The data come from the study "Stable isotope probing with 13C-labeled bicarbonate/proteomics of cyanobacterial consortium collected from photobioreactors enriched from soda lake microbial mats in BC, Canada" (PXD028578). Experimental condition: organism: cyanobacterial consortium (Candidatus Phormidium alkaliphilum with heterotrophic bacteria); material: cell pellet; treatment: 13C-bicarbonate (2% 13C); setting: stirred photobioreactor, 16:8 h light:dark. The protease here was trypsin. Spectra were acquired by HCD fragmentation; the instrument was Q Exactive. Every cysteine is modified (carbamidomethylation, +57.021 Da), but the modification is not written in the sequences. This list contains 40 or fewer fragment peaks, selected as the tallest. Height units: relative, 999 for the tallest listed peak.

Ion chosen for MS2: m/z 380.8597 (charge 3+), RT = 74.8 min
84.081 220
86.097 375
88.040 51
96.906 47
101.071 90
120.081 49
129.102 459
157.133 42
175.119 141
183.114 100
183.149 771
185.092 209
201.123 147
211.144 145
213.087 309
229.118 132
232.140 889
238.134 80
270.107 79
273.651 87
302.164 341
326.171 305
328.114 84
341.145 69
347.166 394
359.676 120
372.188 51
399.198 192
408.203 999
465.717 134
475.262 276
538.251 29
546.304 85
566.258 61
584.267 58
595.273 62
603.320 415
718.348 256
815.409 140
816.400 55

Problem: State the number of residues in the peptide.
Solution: Residues: 11.

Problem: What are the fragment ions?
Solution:
mz,ion
84.081,K-NH3 immonium
86.097,L/I immonium
88.040,D immonium
175.119,y1
183.149,a2
185.092,int. DP-CO
201.123,int. LD-CO
211.144,b2
213.087,int. DP
229.118,int. LD
232.140,y2
238.134,y4^2+
270.107,int. PDG
273.651,y5^2+
302.164,y6^2+
326.171,b3
328.114,int. DPD
341.145,int. PDGA
347.166,y3
359.676,y7^2+
372.188,int. DGAK
399.198,y8-H2O^2+
408.203,y8^2+
465.717,y9^2+
475.262,y4
538.251,b5
546.304,y5
584.267,int. PDGAKD
595.273,b6
603.320,y6
718.348,y7

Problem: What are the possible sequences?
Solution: PLDPDGAKDGR
How sure: 99%

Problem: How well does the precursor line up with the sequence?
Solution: Calculation gives m/z 380.8596, hence an error of +0.1 ppm.